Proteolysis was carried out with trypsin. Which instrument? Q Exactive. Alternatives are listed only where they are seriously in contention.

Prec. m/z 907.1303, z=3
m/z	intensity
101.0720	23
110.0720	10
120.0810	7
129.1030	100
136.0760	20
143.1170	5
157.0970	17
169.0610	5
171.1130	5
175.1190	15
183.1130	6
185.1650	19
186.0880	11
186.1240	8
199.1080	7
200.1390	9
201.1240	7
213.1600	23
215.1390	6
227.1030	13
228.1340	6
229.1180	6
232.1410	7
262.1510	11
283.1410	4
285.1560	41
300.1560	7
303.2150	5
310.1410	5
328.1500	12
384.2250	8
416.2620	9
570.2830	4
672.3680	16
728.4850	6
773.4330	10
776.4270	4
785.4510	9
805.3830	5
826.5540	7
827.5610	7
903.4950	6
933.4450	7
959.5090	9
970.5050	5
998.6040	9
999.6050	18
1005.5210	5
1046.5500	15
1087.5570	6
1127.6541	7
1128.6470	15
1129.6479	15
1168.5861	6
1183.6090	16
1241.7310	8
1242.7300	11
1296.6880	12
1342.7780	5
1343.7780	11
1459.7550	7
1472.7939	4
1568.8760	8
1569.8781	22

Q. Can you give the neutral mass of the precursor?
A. That works out to 2718.369 Da: (m/z − 1.00728) × 3.

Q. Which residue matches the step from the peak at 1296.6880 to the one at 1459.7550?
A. Measured gap 163.0670 versus residue mass 163.0633: a match to tyrosine (Y).

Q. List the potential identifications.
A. GVQVYYAGIATHYLHSSSLPALESR (confidence 99%)

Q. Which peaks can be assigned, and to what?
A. {"y1+": 175.1190, "y2+": 262.1510, "y6+": 672.3680, "y7+": 785.4510, "y9+": 959.5090, "y10+": 1046.5500, "y11+": 1183.6090, "y12+": 1296.6880, "y13+": 1459.7550, "y19++": 1005.5210, "y21++": 1168.5861, "b2+": 157.0970, "b3+": 285.1560, "b4+": 384.2250, "a2+": 129.1030, "int GI-CO": 143.1170, "int GI": 171.1130, "int SL-H2O": 183.1130, "int VQ-CO": 200.1390, "int SL": 201.1240, "int VQ": 228.1340, "imm. Q": 101.0720, "imm. H": 110.0720, "imm. Y": 136.0760}